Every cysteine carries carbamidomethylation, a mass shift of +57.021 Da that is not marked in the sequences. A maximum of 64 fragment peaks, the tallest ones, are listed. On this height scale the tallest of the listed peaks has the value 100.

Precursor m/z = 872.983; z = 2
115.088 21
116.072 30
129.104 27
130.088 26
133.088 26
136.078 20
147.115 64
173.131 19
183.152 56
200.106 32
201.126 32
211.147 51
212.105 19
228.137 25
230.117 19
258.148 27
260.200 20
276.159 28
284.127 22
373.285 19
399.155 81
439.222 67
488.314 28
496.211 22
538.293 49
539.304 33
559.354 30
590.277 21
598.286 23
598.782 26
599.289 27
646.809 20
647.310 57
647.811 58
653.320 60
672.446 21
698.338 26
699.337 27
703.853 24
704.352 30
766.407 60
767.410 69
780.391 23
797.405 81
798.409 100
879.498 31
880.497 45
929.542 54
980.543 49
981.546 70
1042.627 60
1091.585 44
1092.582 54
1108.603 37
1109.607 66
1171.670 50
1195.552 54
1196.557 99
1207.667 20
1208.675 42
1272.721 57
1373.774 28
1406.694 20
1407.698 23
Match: ISGNTTELEQLADLLK 0.99
Modifications: none
Formula: C75H129N19O28
Calculated monoisotopic mass: 1743.9254 Da
Cleavages seen: 12 of 15
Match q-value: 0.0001
Protein's organism: Carnobacterium divergens
Stretches of unproven order: I1-S2, E9-L11
Identified fragments: 129.104 (y1-18), 130.088 (y1-17), 147.115 (y1), 173.131 (a2), 201.126 (b2), 258.148 (b3), 260.200 (y2), 373.285 (y3), 488.314 (y4), 559.354 (y5), 798.409 (b8-18), 929.542 (y8), 1042.627 (y9), 1171.670 (y10), 1272.721 (y11), 1373.774 (y12)
Probably co-isolated: AQTPHYVPADDPLVQTLLDVYEK (3+), giving 200.106 (b2), 276.159 (y2), 439.222 (y3), 538.293 (y4), 653.320 (y5), 698.338 (b6), 766.407 (y6), 797.405 (b7), 879.498 (y7), 980.543 (y8), 1108.603 (y9), 1195.552 (b11), 1207.667 (y10)

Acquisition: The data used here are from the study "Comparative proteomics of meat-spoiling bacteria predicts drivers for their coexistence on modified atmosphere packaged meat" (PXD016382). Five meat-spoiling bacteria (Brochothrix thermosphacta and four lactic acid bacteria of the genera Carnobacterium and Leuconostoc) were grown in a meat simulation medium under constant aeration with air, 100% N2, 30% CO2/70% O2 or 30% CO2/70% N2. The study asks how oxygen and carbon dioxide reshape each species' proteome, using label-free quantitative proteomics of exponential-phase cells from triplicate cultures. Conditions of this sample: material: bacterial cells; medium: meat simulation medium; time: exponential growth phase. The proteins had been digested by trypsin. Run on Q Exactive HF-X, fragmented with HCD.